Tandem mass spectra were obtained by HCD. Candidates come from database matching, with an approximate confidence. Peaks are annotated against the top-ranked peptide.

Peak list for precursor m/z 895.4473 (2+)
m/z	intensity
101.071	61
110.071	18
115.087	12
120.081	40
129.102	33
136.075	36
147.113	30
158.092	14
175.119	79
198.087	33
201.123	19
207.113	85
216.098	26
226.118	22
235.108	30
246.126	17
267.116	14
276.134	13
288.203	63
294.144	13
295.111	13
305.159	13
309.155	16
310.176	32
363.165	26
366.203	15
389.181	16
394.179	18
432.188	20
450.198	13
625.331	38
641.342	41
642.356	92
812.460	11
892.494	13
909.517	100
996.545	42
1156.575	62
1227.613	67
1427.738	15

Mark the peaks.
y2 288.203
y6 642.356
y8 812.460
y9 909.517
y10 996.545
y11 1156.575
y12 1227.613
y14 1427.738
b2 235.108
b3 363.165
b4 450.198
y6-NH3 625.331
y9-NH3 892.494
b4-H2O 432.188
a2 207.113
internal-QS-H2O 198.087
internal-SL 201.123
internal-QS 216.098
internal-FQ 276.134
Q immonium 101.071
F immonium 120.081

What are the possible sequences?
  SFQSLAC(+57.02)SPGLPAADRL: 99%

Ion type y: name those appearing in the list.
y2, y6, y8, y9, y10, y11, y12 and y14.